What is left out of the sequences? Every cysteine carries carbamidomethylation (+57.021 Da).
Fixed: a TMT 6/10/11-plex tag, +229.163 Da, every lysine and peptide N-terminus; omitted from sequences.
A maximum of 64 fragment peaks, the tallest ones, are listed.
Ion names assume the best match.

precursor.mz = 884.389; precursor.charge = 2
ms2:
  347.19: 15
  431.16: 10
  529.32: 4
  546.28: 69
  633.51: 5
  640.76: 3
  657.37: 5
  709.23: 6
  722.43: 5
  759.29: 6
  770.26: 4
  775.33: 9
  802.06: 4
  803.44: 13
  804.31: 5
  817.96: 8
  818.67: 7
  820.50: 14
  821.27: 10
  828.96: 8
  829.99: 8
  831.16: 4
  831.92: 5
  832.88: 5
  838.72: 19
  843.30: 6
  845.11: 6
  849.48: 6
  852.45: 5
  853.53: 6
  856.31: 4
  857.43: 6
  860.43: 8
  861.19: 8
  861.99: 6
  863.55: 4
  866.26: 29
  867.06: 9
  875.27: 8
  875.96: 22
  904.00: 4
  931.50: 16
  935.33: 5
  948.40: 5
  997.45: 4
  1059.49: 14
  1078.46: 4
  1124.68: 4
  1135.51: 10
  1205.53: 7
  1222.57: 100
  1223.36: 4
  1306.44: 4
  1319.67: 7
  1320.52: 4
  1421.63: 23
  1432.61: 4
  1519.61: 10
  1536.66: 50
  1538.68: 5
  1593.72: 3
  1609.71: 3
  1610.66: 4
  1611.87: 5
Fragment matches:
m/z 347.19: y3 +DGR
m/z 709.23: y6 +CSD
m/z 1078.46: y9 +IQQ
m/z 1135.51: y10 +G
m/z 1222.57: y11 +S
m/z 431.16: b2 +SN
m/z 546.28: b3 +D
m/z 803.44: b6 +SGI
m/z 931.50: b7 +Q
m/z 1059.49: b8 +Q
m/z 1421.63: b11 +CSD
m/z 1536.66: b12 +D
m/z 1593.72: b13 +G
m/z 948.40: y8-17
m/z 1205.53: y11-17
m/z 1319.67: y12-18
m/z 529.32: b3-17
m/z 1519.61: b12-17
m/z 775.33: a6
m/z 804.31: b6 isotope
Suggested sequence: SNDSGIQQCSDDGR (high, 99%)
Modified residues: only the fixed ones | Molecular formula: C64[13C]4H111N22[15N]O30S | Matched intensity: 56% | Measured neutral mass: 1766.763 Da

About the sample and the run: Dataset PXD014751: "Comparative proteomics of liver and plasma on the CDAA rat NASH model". The sample analysed here came from Rattus norvegicus. Experimental condition: strain: Han Wistar (RjHan:WI); time: 12 weeks on diet; diet: CDAA and CSAA animals mixed in one TMT plex. Proteins were cut into peptides with trypsin. Fragmentation was carried out by CID, with Orbitrap Fusion Lumos as the instrument. MS2 resolution: low (0.5 m/z tolerance).